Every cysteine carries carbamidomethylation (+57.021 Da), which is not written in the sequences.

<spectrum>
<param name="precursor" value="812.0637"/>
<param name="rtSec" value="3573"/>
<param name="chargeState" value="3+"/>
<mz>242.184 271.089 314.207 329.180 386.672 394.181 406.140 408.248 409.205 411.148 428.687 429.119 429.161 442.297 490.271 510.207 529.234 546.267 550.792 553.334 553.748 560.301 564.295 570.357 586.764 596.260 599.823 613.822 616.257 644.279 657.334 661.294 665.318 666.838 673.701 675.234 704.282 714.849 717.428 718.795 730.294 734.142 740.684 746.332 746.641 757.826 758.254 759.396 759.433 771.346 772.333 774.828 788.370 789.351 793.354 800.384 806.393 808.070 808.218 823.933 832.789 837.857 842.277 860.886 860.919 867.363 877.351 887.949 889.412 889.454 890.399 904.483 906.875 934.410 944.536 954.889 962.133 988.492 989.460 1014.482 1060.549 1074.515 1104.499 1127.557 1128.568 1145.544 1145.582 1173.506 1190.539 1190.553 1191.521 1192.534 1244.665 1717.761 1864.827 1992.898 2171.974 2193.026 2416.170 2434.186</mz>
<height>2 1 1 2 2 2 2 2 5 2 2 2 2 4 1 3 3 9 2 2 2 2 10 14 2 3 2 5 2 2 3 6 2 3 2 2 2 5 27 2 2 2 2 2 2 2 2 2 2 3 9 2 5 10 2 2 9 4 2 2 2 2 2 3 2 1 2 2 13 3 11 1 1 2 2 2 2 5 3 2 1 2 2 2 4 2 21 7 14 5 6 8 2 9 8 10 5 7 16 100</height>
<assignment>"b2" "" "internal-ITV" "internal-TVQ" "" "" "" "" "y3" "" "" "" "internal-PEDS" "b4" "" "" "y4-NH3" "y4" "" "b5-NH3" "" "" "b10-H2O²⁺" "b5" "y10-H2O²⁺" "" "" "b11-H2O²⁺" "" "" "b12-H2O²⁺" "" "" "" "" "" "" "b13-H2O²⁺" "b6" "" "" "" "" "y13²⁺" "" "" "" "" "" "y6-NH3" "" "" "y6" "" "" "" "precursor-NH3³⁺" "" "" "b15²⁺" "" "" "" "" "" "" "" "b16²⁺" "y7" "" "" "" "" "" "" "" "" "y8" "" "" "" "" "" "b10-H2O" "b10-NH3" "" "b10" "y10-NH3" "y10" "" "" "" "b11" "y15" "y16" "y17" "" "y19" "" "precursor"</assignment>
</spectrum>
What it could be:
#1 KITVQFPEDSVSDVTQNHFDK: 99%
PTMs: none
Formula: C107H164N28O37
Theoretical neutral mass: 2433.1812 Da
Precursor mass error: -4.9 ppm
Explained intensity: 63%
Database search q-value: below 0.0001
Measured neutral mass: 2433.169 Da

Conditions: Proteolytic enzyme: trypsin. Instrument = timsTOF Pro.